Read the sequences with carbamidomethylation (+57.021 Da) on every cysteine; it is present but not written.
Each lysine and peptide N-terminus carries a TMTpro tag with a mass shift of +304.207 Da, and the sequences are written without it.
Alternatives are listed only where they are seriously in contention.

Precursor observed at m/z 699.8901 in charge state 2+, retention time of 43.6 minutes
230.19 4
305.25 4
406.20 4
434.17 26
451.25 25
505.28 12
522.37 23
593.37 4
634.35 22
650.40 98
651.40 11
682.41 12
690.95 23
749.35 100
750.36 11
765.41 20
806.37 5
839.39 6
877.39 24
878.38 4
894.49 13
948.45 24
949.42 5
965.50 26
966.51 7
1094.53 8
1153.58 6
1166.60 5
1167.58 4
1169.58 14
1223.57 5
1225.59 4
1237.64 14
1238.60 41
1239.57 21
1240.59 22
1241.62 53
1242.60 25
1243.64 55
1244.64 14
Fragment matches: 406.20 a1 | 434.17 b1 | 451.25 y1 | 505.28 b2 | 522.37 y2 | 593.37 y3 | 634.35 b3 | 650.40 y4 | 651.40 y4 iso1 | 690.95 precursor-H2O^2 | 749.35 b4 | 750.36 b4 iso1 | 765.41 y5 | 806.37 b5 | 877.39 b6 | 878.38 b6 iso1 | 894.49 y6 | 948.45 b7 | 949.42 b7 iso1 | 965.50 y7 | 966.51 y7 iso1
Sequences that fit:
1. EAEDGAAK: near certain, 99%
Molecular formula: C47[13C]14H101N11[15N]4O21 | Calculated mass: 1397.7648 Da | Matched intensity: 61% | Cleavages seen: 7 of 7 | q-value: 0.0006 | Protein: Structural maintenance of chromosomes protein 2 (SMC2, O95347) | Position in protein: 923-930 | Species: Homo sapiens

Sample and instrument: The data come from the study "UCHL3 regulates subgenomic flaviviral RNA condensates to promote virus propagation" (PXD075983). The sample is from Homo sapiens. Experimental condition: strain: HEK293; material: streptavidin pulldown of cell lysate; extract: biotinylated proteins (BASU proximity labelling, streptavidin enrichment); mixed conditions: ZIKV sfRNA-BoxB or control RNA motif, Zika virus or mock infection. The peptides result from digestion with trypsin. Instrument: Q Exactive HF (fragmentation by CID). MS2 resolution: low (0.5 m/z tolerance).